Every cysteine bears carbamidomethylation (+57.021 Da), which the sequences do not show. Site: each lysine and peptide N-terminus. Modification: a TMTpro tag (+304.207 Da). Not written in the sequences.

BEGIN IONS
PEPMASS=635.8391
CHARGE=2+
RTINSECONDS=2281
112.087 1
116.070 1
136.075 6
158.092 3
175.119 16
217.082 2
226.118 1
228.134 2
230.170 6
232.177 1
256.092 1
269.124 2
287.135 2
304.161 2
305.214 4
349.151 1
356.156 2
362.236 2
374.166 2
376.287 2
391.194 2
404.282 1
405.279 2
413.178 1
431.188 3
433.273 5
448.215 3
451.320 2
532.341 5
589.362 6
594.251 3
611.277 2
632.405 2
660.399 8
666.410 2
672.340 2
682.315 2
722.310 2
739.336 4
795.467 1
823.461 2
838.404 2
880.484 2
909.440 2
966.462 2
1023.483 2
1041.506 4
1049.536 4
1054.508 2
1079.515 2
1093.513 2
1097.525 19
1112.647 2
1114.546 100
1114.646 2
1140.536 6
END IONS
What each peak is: 112.09 imm R-NH3, 136.08 imm Y, 158.09 y1-NH3, 175.12 y1, 228.13 int. AVG, 287.14 y2-NH3, 304.16 y2, 305.21 cleaved tag, 349.15 int. GAYG, 362.24 b1, 374.17 y3-NH3, 391.19 y3, 405.28 a2, 431.19 y4-NH3, 433.27 b2, 448.22 y4, 532.34 b3, 589.36 b4, 594.25 y5-NH3, 611.28 y5, 632.41 a5, 660.40 b5, 682.32 y6, 722.31 y7-NH3, 739.34 y7, 795.47 a6, 823.46 b6, 838.40 y8, 880.48 b7, 909.44 y9
Putative peptide: GAVGAYGSER
P(correct): 0.99
Mods: only the fixed ones | Theoretical neutral mass: 1269.6638 Da | Intensity explained: 36% | Backbone bonds with an ion: 9 of 9 | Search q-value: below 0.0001 | Protein match: Tuftelin-interacting protein 11 (Tfip11, Q9ERA6) | Protein positions: 189-198 | Organism: Mus musculus | Observed mass: 1269.664 Da

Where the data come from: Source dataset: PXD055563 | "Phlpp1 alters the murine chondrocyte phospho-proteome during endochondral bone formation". Taxon: Mus musculus. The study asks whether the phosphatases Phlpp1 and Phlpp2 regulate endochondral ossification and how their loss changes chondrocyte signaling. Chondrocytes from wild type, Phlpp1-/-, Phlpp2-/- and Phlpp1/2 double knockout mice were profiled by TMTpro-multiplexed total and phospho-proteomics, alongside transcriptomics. Recorded for this sample: material: chondrocytes; extract: total protein (unenriched); fraction: 09. The digest was prepared with trypsin. Instrument for these spectra: Orbitrap Fusion Lumos.